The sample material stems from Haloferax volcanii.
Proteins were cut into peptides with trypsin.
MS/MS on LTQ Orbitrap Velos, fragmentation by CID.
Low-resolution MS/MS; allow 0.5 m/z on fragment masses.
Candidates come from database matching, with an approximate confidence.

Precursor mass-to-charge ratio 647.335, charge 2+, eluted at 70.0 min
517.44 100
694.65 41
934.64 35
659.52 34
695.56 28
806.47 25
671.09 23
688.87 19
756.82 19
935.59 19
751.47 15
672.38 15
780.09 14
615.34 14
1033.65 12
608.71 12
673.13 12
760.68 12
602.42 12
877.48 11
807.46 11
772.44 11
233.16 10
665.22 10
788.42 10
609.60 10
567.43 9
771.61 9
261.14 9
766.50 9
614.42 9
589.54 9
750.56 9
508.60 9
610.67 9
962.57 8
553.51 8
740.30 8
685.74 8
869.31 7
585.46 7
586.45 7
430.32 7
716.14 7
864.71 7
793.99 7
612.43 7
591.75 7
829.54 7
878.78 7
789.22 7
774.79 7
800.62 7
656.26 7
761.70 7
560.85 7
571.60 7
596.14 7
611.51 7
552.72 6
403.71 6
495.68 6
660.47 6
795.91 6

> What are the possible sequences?
FLVGAM(ox)GGDAALR, very high, 99%

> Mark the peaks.
517.44 y11^2+; 934.64 y10; 659.52 y7; 806.47 y8; 1033.65 y11; 602.42 y6; 877.48 y9; 807.46 y8 M+1; 261.14 b2; 585.46 y6-17; 430.32 y4; 660.47 y7 M+1

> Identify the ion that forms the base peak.
Ion: y11^2+. m/z: 517.44. Corresponds to the last 11 residues (VGAMGGDAALR), charge 2+.